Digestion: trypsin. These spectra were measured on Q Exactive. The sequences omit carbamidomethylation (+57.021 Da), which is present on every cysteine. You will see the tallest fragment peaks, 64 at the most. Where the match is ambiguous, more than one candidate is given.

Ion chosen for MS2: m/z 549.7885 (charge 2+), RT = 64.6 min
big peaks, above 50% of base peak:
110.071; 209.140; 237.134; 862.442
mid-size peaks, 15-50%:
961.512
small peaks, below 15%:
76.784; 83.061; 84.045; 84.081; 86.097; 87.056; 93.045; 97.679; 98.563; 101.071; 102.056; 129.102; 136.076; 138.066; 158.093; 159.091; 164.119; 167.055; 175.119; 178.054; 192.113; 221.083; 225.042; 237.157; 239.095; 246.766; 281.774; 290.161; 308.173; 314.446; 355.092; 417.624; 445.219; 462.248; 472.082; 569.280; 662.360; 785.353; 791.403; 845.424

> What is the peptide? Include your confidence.
HVAESLWTR (confidence 99%)

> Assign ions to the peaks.
84.045 imm E-H2O | 86.097 imm L/I | 102.056 imm E | 110.071 imm H | 158.093 y1-NH3 | 159.091 imm W | 175.119 y1 | 209.140 a2 | 237.134 b2 | 290.161 b3-H2O | 308.173 b3 | 445.219 y3-NH3 | 462.248 y3 | 662.360 y5 | 791.403 y6 | 845.424 y7-NH3 | 862.442 y7 | 961.512 y8

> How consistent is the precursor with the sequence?
Calculation gives m/z 549.7882, hence an error of +0.6 ppm.

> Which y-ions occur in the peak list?
y1, y3, y5, y6, y7 and y8.

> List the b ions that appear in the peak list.
b2 and b3.

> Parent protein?
Uncharacterized protein (LtaPh_2206691, A0A640KGV0, Leishmania tarentolae), residues 262 to 270.